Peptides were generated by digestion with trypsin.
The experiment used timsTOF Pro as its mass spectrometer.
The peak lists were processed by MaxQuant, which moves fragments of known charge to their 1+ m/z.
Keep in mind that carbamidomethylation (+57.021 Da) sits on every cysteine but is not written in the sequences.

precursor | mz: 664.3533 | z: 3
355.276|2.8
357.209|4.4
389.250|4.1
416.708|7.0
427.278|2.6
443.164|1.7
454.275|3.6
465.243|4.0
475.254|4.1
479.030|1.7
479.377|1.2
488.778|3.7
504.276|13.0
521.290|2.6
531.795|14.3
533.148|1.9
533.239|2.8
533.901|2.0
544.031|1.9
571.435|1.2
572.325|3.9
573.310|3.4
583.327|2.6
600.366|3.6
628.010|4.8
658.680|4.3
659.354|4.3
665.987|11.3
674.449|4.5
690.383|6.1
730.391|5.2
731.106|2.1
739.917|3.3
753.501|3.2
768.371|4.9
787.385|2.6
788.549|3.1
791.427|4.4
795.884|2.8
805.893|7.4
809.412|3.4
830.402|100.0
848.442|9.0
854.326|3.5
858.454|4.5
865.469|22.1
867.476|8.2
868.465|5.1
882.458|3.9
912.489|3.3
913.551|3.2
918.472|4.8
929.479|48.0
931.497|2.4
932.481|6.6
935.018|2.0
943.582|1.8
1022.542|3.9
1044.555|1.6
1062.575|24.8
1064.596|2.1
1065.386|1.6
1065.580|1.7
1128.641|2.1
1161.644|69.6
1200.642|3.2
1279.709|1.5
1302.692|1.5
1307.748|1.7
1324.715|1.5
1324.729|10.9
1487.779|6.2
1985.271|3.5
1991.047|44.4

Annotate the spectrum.
830.40 y(6) | 1161.64 b(9) | 929.48 y(7) | 1991.05 precursor | 1062.58 b(8) | 531.80 b(8)^2 | 504.28 y(4) | 848.44 b(7) | 1487.78 b(11) | 690.38 b(5) | 858.45 b(13)^2 | 791.43 b(6) | 658.68 precursor-NH3^3 | 389.25 y(3) | 465.24 y(7)^2 | 572.33 b(9)-H2O^2 | 1200.64 y(9) | 355.28 a(3) | 533.24 int. CTGK(+86.04) | 795.88 y(12)-H2O^2 | 1044.56 b(8)-H2O | 1324.72 b(10)

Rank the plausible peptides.
RLLFCTGK(+86.04)VYYDLTR (prob. 90%)

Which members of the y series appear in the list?
y3, y4, y6, y7 and y9.

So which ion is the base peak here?
m/z 830.402 is assigned as y(6), that is, the last 6 residues (YYDLTR), charge 1+.

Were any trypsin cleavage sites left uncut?
After R1; 1 in total.